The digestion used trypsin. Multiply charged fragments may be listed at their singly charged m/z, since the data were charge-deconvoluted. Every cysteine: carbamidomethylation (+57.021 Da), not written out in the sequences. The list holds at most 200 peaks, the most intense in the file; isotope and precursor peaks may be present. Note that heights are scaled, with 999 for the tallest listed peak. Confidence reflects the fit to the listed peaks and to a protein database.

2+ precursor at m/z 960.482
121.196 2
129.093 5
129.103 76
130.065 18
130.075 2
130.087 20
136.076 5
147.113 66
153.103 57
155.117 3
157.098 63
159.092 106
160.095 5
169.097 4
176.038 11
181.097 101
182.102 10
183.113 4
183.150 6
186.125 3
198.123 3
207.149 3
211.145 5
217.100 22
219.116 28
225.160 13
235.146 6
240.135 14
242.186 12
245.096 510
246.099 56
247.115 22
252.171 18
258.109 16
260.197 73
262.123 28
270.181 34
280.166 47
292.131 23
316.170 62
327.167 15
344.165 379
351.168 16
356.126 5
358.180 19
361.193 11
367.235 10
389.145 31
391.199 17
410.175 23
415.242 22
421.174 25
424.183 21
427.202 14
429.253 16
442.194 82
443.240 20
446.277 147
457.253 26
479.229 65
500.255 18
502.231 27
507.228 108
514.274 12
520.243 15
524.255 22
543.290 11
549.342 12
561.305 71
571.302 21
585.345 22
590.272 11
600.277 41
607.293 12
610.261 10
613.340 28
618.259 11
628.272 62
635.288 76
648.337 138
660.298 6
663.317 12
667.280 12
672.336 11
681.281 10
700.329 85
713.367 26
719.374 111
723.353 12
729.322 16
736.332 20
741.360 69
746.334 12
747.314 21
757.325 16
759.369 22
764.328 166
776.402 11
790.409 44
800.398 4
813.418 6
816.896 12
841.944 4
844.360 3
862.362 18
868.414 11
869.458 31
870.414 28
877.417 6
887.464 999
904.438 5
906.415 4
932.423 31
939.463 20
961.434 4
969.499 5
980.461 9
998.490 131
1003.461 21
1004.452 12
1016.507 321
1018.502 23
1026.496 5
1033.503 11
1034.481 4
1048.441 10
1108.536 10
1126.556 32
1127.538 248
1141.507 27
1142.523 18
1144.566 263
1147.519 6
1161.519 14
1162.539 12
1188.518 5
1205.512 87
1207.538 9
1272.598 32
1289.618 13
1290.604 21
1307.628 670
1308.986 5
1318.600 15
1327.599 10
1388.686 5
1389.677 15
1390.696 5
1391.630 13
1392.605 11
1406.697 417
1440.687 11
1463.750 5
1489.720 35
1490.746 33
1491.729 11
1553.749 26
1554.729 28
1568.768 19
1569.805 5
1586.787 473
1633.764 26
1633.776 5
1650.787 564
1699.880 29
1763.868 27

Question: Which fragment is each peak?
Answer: 147.11 [y1+]; 260.20 [y2+]; 446.28 [y3+]; 561.31 [y4+]; 648.34 [y5+]; 719.37 [y6+]; 790.41 [y7+]; 887.46 [y8+]; 1016.51 [y9+]; 1144.57 [y10+]; 1307.63 [y11+]; 1406.70 [y12+]; 1650.79 [y14+]; 1763.87 [y15+]; 157.10 [b2+]; 270.18 [b3+]; 367.24 [b4+]; 514.27 [b5+]; 613.34 [b6+]; 776.40 [b7+]; 1033.50 [b9+]; 130.09 [y1-NH3+]; 429.25 [y3-NH3+]; 543.29 [y4-H2O+]; 869.46 [y8-H2O+]; 998.49 [y9-H2O+]; 1126.56 [y10-H2O+]; 1127.54 [y10-NH3+]; 1289.62 [y11-H2O+]; 1290.60 [y11-NH3+]; 1388.69 [y12-H2O+]; 1389.68 [y12-NH3+]; 1586.79 [y14-CH4SO+]; 1633.76 [y14-NH3+]; 816.90 [y14-H2O++]; 1699.88 [y15-CH4SO+]; 252.17 [b3-H2O+]; 549.34 [b6-CH4SO+]; 969.50 [b9-CH4SO+]; 129.10 [a2+]; 242.19 [a3+]; 585.35 [a6+]; 169.10 [internal PA]; 183.15 [internal LP-CO]; 211.15 [internal LP]; 217.10 [internal PM[Oxidation]-CO]; 240.14 [internal PAA]; 245.10 [internal PM[Oxidation]]; 258.11 [internal QE]; 292.13 [internal YQ]; 327.17 [internal PAAS]; 344.17 [internal PM[Oxidation]V]; 358.18 [internal LPM[Oxidation]]; 389.15 [internal SDW]; 391.20 [internal VYQ]; 410.18 [internal M[Oxidation]VY]; 421.17 [internal YQE]; 442.19 [internal PAASD]; 502.23 [internal SDWL]; 507.23 [internal PM[Oxidation]VY]; 520.24 [internal VYQE]; 628.27 [internal PAASDW]; 635.29 [internal PM[Oxidation]VYQ]; 764.33 [internal PM[Oxidation]VYQE]; 136.08 [immonium Y]; 159.09 [immonium W]; 160.10 [immonium W M+1]; 246.10 [internal PM[Oxidation] M+1]

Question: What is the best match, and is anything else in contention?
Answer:
* GVLPM[Oxidation]VYQEPAASDWLK (very strong)

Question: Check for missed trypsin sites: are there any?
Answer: None.

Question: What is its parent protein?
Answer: Pyruvate kinase (LOC113500423, A0A7E5W8P4, Trichoplusia ni), residues 473 to 489.

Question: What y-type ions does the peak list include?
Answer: y1, y2, y3, y4, y5, y6, y7, y8, y9, y10, y11, y12, y14 and y15.

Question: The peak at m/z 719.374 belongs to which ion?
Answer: At m/z 719.374 the ion is y6+, which denotes the last 6 residues (ASDWLK), charge 1+.